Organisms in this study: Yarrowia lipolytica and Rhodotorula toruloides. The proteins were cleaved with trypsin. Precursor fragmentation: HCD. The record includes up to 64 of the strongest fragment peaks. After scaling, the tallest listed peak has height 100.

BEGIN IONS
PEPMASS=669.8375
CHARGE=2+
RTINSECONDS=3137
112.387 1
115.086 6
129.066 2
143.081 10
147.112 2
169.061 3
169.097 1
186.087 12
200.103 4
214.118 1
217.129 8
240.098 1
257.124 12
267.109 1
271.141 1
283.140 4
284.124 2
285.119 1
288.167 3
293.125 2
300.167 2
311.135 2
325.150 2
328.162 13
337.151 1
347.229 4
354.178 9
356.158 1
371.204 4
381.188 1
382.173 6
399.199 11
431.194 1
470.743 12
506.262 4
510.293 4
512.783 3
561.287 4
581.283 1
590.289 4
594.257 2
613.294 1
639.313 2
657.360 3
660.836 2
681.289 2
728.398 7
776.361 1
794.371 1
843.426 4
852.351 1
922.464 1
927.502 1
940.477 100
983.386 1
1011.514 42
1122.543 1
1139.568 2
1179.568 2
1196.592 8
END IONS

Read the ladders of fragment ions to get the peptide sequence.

Precursor neutral mass is 1337.660 Da (m/z 669.8375, charge state 2+).

y ions, from the C-terminus, starting at water plus a proton (19.018):
y1 147.112: +128.094 = K
y3 347.229: +200.117 = a mass that would fit L/I + S, or T + V
y4 510.293: +163.064 = Y
y5 657.360: +147.067 = F
y6 728.398: +71.038 = A
y7 843.426: +115.028 = D
y8 940.477: +97.051 = P
y9 1011.514: +71.037 = A
y10 1139.568: +128.054 = Q
y11 1196.592: +57.024 = G
What is left from the last y ion to MH+: 142.08 = tentatively A + A

b ladder (N-terminus first), start = proton (1.007):
b2 143.081: +142.074 = tentatively A + A
b3 200.103: +57.022 = G
b4 328.162: +128.059 = Q
b5 399.199: +71.037 = A

The steps fix <gap 142.074>GQAPDAFY<gap 200.117>K, where a mass stands for residues that they leave open.

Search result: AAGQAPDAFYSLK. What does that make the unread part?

Gap 142.074 -> AA (142.074)
Gap 200.117 -> SL (200.116)
Whole peptide: calculated 1337.662 Da, measured 1337.660.

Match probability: 99%
Annotation: 115.09 a2, 129.07 internal AG, 143.08 b2, 147.11 y1, 169.10 internal AP, 186.09 internal GQ, 200.10 b3, 257.12 internal AGQ, 284.12 internal APD, 300.17 a4, 311.14 b4-NH3, 328.16 b4, 347.23 y3, 354.18 internal GQAP, 371.20 a5, 381.19 b5-H2O, 382.17 b5-NH3, 399.20 b5, 431.19 internal PDAF, 470.74 y8++, 506.26 y9++, 510.29 y4, 561.29 y10-H2O++, 590.29 y11-NH3++, 594.26 b7-NH3, 657.36 y5, 660.84 precursor-H2O++, 681.29 internal PDAFYS, 728.40 y6, 843.43 y7, 922.46 y8-H2O, 940.48 y8, 1011.51 y9, 1122.54 y10-NH3, 1139.57 y10, 1179.57 y11-NH3, 1196.59 y11